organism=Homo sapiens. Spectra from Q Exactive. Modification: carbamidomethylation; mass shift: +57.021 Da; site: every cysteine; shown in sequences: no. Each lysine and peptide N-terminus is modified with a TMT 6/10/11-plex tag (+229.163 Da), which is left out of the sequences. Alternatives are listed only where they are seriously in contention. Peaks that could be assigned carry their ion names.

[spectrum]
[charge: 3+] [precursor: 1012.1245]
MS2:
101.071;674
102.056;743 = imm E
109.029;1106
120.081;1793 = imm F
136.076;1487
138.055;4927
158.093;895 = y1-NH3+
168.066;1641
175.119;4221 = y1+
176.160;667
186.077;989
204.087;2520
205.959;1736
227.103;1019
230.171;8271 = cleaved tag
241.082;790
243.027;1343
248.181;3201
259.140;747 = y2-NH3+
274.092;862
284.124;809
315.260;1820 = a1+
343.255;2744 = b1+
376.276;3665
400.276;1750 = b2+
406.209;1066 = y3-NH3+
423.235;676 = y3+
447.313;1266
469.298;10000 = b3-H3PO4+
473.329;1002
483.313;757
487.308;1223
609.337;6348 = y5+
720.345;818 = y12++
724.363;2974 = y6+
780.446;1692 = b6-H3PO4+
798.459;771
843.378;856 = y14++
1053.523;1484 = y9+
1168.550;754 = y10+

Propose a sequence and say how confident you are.
LGS(ph)PVDNLEDMDRDDLTDDSVFTR, firm, 99%

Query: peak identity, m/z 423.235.
m/z 423.235 is due to y3+, that is, the last 3 residues (FTR), charge 1+.